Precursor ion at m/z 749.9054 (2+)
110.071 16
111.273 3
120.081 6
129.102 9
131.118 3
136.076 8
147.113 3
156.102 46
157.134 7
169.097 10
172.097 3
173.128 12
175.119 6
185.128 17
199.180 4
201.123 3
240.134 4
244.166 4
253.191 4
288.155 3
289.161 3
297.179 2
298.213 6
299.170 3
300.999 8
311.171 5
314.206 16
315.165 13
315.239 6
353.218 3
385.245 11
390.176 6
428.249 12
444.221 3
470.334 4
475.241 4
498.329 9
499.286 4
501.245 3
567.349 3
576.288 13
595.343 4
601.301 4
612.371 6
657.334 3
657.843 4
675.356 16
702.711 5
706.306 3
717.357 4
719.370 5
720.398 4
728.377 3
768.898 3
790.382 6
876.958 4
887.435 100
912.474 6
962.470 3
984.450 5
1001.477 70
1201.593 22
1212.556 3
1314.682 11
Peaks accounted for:
175.12: y1 +R
289.16: y2 +N
475.24: y3 +W
576.29: y4 +T
675.36: y5 +V
790.38: y6 +D
887.44: y7 +P
444.22: y7 2+
1001.48: y8 +N
501.25: y8 2+
1201.59: y9 +K[+72.0211]
601.30: y9 2+
1314.68: y10 +L
657.84: y10 2+
185.13: b2 +LA
298.21: b3 +L
498.33: b4 +K[+72.0211]
612.37: b5 +N
984.45: y8-NH3
595.34: b5-NH3
157.13: a2
470.33: a4
173.13: internal-VT-CO
201.12: internal-VT
314.21: internal-LK[+72.0211]
315.17: internal-K[+72.0211]N
385.25: internal-ALK[+72.0211]
428.25: internal-LK[+72.0211]N
499.29: internal-ALK[+72.0211]N
Candidate sequences:
1) LALK[+72.0211]NPDVTWNR	probable
Share of listed intensity explained: 66%
Bond coverage: 10 of 11

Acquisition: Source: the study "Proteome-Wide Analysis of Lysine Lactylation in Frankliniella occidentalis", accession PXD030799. Sample species: Frankliniella sp. BIOUG14947-G11. Sample details: material: whole insect; extract: anti-lactyllysine immunoaffinity enrichment. Proteins were digested with trypsin. Which instrument and fragmentation? Q Exactive HF and HCD.